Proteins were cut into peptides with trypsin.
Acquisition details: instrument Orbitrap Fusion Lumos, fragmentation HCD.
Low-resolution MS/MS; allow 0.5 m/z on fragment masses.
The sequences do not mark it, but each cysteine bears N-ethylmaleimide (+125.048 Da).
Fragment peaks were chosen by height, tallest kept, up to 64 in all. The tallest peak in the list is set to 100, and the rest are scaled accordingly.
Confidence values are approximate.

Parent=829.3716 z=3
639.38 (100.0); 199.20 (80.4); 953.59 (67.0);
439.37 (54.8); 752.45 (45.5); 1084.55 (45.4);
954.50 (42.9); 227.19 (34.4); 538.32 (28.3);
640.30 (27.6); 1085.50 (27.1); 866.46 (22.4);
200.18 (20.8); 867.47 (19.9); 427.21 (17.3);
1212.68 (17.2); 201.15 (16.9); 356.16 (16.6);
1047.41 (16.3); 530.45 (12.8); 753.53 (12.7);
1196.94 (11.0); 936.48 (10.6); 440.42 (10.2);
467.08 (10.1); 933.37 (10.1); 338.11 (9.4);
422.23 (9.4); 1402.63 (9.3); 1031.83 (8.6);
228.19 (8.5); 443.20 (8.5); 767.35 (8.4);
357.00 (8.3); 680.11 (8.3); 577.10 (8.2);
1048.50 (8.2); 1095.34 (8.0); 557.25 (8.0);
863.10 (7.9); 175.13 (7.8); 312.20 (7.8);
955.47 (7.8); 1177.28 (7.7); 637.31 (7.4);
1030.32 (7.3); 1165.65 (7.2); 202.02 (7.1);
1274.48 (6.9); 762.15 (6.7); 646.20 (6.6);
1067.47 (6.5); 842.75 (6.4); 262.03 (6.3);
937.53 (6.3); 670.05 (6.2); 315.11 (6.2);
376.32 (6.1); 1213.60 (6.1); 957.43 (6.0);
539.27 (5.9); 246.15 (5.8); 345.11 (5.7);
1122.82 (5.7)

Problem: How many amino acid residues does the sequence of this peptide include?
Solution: 20 residues.

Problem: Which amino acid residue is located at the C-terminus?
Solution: Arginine (R).

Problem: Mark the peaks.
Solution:
* 175.13 = y1
* 199.20 = a2
* 227.19 = b2
* 338.11 = y2
* 356.16 = b3
* 422.23 = y3-NH3
* 427.21 = b4
* 439.37 = y3
* 440.42 = y3 iso1
* 538.32 = y4
* 539.27 = y4 iso1
* 639.38 = y5
* 640.30 = y5 iso1
* 752.45 = y6
* 753.53 = y6 iso1
* 767.35 = b12²⁺ or b7-H2O
* 866.46 = y7
* 936.48 = y8-NH3
* 937.53 = y8-NH3 iso1
* 953.59 = y8
* 954.50 = y8 iso1
* 1030.32 = y16²⁺
* 1067.47 = y9-NH3
* 1084.55 = y9
* 1085.50 = y9 iso1
* 1212.68 = y10
* 1213.60 = y10 iso1
* 1274.48 = b10
* 1402.63 = b11

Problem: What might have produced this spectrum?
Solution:
  LIEAEDNM[Oxidation]NCQMSNITVTYR - 0.99

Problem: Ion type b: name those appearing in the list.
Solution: b2, b3, b4, b10 and b11.

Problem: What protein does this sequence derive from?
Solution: Small nuclear ribonucleoprotein Sm D3 (SNRPD3, P62318, Homo sapiens), residues 32 to 51; number of other genes with the same peptide: 1.